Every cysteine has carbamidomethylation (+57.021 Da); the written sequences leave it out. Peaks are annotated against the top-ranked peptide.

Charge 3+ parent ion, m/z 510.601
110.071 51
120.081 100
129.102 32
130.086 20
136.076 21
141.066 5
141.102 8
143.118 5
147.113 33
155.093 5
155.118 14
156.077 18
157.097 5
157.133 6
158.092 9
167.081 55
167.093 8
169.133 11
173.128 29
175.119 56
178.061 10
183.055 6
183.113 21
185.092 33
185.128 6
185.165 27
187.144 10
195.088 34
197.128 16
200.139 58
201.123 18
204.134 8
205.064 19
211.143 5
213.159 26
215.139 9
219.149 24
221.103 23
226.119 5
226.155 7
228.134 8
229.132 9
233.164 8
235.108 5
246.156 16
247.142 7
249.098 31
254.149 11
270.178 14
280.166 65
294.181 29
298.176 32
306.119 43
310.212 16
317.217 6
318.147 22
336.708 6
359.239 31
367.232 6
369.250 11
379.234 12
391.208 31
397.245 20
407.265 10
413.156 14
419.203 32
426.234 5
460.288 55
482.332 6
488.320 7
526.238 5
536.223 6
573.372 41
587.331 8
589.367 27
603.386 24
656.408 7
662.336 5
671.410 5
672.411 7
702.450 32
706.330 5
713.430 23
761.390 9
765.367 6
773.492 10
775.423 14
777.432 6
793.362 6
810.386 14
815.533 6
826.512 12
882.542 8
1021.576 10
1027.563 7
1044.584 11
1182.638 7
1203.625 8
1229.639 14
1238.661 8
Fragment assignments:
* 175.12 = y1 +R
* 246.16 = y2 +A
* 359.24 = y3 +L
* 460.29 = y4 +T
* 573.37 = y5 +L
* 777.43 = y7 +GM[+15.9949]
* 228.13 = b2 +NL
* 810.39 = b7
* 158.09 = y1-NH3
* 229.13 = y2-NH3
* 656.41 = y6-CH4SO
* 713.43 = y7-CH4SO
* 826.51 = y8-CH4SO
* 1044.58 = y9-CH4SO
* 1238.66 = y11-CH4SO
* 793.36 = b7-NH3
* 200.14 = a2
* 318.15 = internal LGM[+15.9949]
* 413.16 = internal GHW[+31.9898]
* 526.24 = internal LGHW[+31.9898]
* 110.07 = immonium H
Possible identities:
#1 NLGHW[+31.9898]LGM[+15.9949]LTLAR, 0.85
Mods: dioxidation on W5 and oxidation on M8
Theoretical neutral mass: 1528.7820 Da
Matched intensity: 26%
Bonds covered: 8 of 12
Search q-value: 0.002

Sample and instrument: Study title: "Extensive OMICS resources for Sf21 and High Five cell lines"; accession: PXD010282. The study covers Spodoptera frugiperda and Trichoplusia ni. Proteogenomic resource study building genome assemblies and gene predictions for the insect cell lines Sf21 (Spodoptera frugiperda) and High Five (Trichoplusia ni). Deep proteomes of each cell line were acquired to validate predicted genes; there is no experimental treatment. Experimental condition: strain: Sf21; material: cells; extract: tryptic peptides, high pH reversed-phase prefractionated; method: MaxQuant Andromeda peak list, HCD FTMS. The enzyme used for digestion was trypsin. Peaks come from MaxQuant's processed lists, in which most multiply charged fragments are given as 1+.